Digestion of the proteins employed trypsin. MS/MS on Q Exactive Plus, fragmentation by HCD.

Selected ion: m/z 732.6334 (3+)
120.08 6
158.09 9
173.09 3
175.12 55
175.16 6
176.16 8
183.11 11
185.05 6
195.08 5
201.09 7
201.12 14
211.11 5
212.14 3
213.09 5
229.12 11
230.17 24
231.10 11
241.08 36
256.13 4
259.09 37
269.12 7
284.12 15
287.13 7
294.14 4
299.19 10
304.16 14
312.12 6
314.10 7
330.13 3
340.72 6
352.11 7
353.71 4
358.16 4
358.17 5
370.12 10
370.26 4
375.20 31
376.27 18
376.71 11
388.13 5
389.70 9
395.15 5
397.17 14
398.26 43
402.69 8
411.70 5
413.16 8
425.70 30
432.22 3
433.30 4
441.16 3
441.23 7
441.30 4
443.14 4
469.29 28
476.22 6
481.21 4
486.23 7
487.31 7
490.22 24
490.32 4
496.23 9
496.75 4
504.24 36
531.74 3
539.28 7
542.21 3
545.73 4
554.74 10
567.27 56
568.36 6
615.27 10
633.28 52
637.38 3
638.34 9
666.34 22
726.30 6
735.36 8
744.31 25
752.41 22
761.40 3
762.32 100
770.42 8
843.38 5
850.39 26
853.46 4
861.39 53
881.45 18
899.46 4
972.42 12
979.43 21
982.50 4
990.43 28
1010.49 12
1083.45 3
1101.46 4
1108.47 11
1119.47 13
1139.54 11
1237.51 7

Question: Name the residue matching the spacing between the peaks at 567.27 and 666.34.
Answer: Difference 99.07, in line with valine (V) (residue mass 99.07).

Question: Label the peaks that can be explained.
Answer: y1 +R at 175.12 | y2 +E at 304.16 | y3 +A at 375.20 | y4 +E at 504.24 | y5 +E at 633.28 | y6 +E at 762.32 | y7 +V at 861.39 | y8 +E at 990.43 | y9 +E at 1119.47 | b1 +[+229.1629]-S[+79.9663] at 397.17 | b2 +V at 496.23 | b3 +A at 567.27 | b4 +V at 666.34 | y1-17 at 158.09 | y2-17 at 287.13 | y3-17 at 358.17 | y4-18 at 486.23 | y5-18 at 615.27 | y6-18 at 744.31 | y7-18 at 843.38 | y8-18 at 972.42 | y9-18 at 1101.46 | b2-98 at 398.26 | b3-98 at 469.29 | b4-98 at 568.36 | b5-98 at 735.36 | b6-98 at 850.39 | b7-98 at 979.43 | b8-98 at 1108.47 | b9-98 at 1237.51 | a3 at 539.28 | a4 at 638.34 | internal EA-28 at 173.09 | internal EA at 201.09 | internal EV-28 at 201.12 | internal EV-18 at 211.11 | internal EV at 229.12 | internal EE-28 at 231.10 | internal EE-18 at 241.08 | internal EE at 259.09 | internal EEA-18 at 312.12 | internal EEA at 330.13 | internal EEV at 358.16 | internal EEE-18 at 370.12 | internal EEE at 388.13 | whole tag at 230.17

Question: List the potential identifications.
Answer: [+229.1629]-S[+79.9663]VAVS[+79.9663]DEEEVEEEAER (very strong, 99%)

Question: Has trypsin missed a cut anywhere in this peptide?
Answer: No.

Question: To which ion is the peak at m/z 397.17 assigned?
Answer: The peak at m/z 397.17 comes from b1, that is, the first residue (S), charge 1+.

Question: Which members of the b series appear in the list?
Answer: b1, b2, b3 and b4.

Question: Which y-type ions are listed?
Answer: y1, y2, y3, y4, y5, y6, y7, y8 and y9.